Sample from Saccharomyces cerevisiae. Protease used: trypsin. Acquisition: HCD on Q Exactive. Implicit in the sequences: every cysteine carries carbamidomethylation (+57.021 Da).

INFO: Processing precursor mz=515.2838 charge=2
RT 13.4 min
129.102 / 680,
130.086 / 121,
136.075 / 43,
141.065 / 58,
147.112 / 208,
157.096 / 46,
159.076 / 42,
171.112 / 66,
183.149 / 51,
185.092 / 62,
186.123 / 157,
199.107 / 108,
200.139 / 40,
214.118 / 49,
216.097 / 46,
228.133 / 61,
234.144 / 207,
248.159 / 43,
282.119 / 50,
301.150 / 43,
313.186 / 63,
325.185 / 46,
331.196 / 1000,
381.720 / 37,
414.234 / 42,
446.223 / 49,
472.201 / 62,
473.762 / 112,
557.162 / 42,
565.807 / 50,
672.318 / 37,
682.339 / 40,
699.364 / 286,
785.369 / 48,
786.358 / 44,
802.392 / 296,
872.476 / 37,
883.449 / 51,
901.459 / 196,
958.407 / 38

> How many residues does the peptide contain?
9 residues in total.

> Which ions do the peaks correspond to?
147.11 y(1) +K, 234.14 y(2) +S, 331.20 y(3) +P, 446.22 y(4) +D, 802.39 y(7) +NLE, 901.46 y(8) +V, 699.36 b(6), 883.45 b(8) +PS, 129.10 y(1)-H2O, 130.09 y(1)-NH3, 313.19 y(3)-H2O, 785.37 y(7)-NH3, 325.19 b(3)-NH3, 682.34 b(6)-NH3, 157.10 int. PS-CO, 185.09 int. PS, 186.12 int. VN-CO, 200.14 int. NL-CO, 214.12 int. VN, 228.13 int. NL, 472.20 int. NLED

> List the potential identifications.
KVNLEDPSK, probability 0.99

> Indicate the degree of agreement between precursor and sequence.
The error is +2.7 ppm relative to the theoretical m/z of 515.2824.